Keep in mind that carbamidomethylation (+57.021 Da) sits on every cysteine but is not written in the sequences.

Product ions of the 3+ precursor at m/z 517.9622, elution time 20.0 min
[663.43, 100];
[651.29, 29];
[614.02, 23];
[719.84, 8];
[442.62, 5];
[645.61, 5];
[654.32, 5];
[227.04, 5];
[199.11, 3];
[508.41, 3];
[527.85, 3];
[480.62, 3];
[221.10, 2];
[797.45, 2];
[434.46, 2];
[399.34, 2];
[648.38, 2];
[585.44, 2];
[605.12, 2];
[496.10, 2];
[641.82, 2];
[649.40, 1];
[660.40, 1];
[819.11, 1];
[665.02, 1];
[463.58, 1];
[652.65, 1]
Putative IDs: {"LLVGDEKHEGLLTK": 0.99}
Modifications: none | Molecular formula: C69H118N18O22 | Precursor error: -1.3 ppm | Bonds covered: 5 of 13 | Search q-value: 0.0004 | Residues the ladder does not order: G4-D5, E6-K7, H8-K14
Matched peaks: 199.11 (a2), 227.04 (b2), 442.62 (y12^3), 527.85 (y9^2), 614.02 (y11^2), 654.32 (y12-H2O^2), 663.43 (y12^2), 719.84 (y13^2), 797.45 (y7)

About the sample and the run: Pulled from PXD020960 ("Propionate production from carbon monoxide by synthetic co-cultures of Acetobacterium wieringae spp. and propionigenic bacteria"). Species listed for the study: Acetobacterium wieringae and Anaerotignum neopropionicum DSM 3847. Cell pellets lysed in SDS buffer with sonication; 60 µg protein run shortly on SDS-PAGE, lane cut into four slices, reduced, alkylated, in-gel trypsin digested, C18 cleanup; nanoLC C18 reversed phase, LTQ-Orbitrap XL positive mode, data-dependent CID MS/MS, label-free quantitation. The sample: strain: Acetobacterium wieringae strain JM + Anaerotignum neopropionicum DSM 3847; material: cell pellet; treatment: carbon monoxide with 20 mM acetate; medium: basal medium with 1 mM formate, 0.1 g/L yeast extract, 20 mM acetate, CO/N2/CO2 (50:30:20) headspace; time: day 4; extract: SDS lysate, in-gel trypsin digest; fraction: gel slice 2. Peptides were produced with trypsin as the protease. Fragmentation used: CID. Expect fragment mass errors of up to 0.5 m/z.